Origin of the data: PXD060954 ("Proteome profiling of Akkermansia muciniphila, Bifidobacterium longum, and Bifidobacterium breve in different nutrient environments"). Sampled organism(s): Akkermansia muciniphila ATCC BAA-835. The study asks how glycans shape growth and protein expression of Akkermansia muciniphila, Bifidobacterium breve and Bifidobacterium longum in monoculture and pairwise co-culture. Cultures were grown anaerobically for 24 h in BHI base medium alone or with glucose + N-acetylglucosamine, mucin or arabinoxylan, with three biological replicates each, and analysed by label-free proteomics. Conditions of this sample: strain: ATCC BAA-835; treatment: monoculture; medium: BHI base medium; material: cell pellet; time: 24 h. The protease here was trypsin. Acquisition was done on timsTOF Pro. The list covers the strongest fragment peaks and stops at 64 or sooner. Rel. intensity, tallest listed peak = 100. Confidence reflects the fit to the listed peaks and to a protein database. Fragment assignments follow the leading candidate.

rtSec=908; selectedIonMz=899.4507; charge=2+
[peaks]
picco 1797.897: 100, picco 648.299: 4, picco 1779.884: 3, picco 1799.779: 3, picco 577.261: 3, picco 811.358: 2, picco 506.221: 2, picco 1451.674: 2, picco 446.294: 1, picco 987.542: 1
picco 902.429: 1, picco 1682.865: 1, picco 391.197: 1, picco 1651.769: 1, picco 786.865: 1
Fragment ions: 446.294 y4; 987.542 y9; 1682.865 y15; 391.197 b3; 506.221 b4; 577.261 b5; 648.299 b6; 811.358 b7; 1451.674 b13; 1651.769 b15; 1797.897 precursor
What it could be:
#1 DKFDAAYANNEIVISK: 0.90
Modified residues: none; Elemental formula: C80H124N20O27; Theoretical neutral mass: 1796.8945 Da; Precursor mass error: -4.2 ppm; Bonds covered: 9 of 15; Protein: site-specific DNA-methyltransferase (adenine-specific) (Amuc_1521, B2ULF5); Taxon: Akkermansia muciniphila; Precursor neutral mass: 1796.887 Da; Residues the ladder does not order: K2-F3, A8-I12, I14-S15